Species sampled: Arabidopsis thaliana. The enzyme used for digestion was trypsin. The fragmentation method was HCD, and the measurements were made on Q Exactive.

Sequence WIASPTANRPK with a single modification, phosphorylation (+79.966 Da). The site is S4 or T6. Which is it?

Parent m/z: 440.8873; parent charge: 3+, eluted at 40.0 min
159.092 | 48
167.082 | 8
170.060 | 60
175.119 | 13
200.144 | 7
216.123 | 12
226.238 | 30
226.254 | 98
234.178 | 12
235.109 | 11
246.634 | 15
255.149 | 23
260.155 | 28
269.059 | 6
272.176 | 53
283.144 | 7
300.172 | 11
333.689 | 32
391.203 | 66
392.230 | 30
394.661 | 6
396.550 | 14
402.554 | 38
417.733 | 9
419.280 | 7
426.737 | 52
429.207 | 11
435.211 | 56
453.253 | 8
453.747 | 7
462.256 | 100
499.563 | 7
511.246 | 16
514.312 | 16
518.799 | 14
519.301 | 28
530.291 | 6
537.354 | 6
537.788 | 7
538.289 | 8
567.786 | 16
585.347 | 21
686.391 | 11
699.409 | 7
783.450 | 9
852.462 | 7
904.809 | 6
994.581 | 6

The modification is on S4: WIAS[+79.9663]PTANRPK. On the basis of y7++ at 392.230, y6+ at 686.391 and y7+ at 783.450, the site that fits is S4, not T6.

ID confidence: very high, 99%
Annotation: 462.256 y9-H3PO4++ | 435.211 prec-NH3+++ | 272.176 a2+ | 426.737 y8-H3PO4++ | 159.092 immonium W | 392.230 y7++ | 585.347 y5+ | 511.246 y9++ | 514.312 y4+ | 567.786 y10++ | 518.799 y10-H3PO4++ | 300.172 b2+ | 686.391 y6+ | 783.450 y7+ | 852.462 y8-H3PO4+